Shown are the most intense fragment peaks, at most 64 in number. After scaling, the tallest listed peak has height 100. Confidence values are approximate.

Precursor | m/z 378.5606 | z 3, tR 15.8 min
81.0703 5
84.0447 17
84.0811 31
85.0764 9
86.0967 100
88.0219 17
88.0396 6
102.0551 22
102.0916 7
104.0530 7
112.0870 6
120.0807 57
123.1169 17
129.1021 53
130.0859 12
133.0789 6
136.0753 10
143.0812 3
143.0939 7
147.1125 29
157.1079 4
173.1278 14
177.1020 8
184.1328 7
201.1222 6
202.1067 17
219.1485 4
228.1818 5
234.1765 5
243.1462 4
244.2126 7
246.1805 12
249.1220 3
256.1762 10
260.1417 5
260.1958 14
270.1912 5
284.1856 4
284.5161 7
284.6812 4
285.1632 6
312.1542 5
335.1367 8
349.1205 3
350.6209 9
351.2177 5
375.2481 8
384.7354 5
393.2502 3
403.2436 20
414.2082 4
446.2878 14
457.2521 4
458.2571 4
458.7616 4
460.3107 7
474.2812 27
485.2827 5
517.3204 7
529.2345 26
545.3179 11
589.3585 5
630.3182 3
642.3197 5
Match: RVFAAESIIK, probability 99%
Molecular formula: C52H88N14O14 | Calculated monoisotopic mass: 1132.6604 Da | Precursor mass error: -0.4 ppm | Explained intensity: 64% | Cleavages seen: 7 of 9 | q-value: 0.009 | Protein: Chromobox protein homolog 6 (CBX6, O95503) | Precursor neutral mass: 1132.660 Da | Order not shown by the fragments: R1-V2, S7-I8
Peak assignments: imm E-H2O 84.0447, imm K-NH3 84.0811, imm L/I 86.0967, imm E 102.0551, imm R-NH3 112.0870, b2-NH3²⁺ 120.0807, y1-H2O 129.1021, y1-NH3 130.0859, int(AA) 143.0812, y1 147.1125, int(SI-CO) 173.1278, int(SI) 201.1222, a2 228.1818, b2 256.1762, y2 260.1958, a3 375.2481, b3 403.2436, a4 446.2878, b4-NH3 457.2521, y4 460.3107, b4 474.2812, b9-H2O²⁺ 485.2827, a5 517.3204, b5 545.3179, y5 589.3585

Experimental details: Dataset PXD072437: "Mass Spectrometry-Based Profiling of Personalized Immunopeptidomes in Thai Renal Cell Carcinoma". organism=Homo sapiens. The experiment did not involve protease digestion of the sample. Instrument = Q Exactive HF.